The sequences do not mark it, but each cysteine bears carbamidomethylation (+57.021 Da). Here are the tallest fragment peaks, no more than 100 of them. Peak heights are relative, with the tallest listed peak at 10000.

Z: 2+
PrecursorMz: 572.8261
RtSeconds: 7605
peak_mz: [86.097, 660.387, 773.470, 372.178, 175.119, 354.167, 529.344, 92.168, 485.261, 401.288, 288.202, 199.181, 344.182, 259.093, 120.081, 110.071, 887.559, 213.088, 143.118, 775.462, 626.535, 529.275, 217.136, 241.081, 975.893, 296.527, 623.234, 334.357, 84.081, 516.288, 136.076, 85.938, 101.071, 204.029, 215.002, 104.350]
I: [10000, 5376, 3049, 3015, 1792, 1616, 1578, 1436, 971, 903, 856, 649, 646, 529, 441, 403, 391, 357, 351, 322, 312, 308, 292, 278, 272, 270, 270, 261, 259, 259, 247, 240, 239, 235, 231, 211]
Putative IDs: {"LQ[Deamidated]ELESRLR": "about even"}
Observed mass: 1143.638 Da
Peak labels: 175.119 = y1, 288.202 = y2, 660.387 = y5, 773.470 = y6, 516.288 = y8²⁺, 372.178 = b3, 485.261 = b4, 354.167 = b3-H2O, 344.182 = a3, 241.081 = internal Q[Deamidated]E-H2O, 259.093 = internal Q[Deamidated]E, 86.097 = Imm-L/I

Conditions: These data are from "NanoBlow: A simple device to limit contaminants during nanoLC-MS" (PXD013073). Species of origin: Mus musculus. Sample conditions: material: brain tryptic digest; dose: 100 ng peptide injected. For digestion, trypsin was used. Fragmentation by HCD; spectra measured on Q Exactive.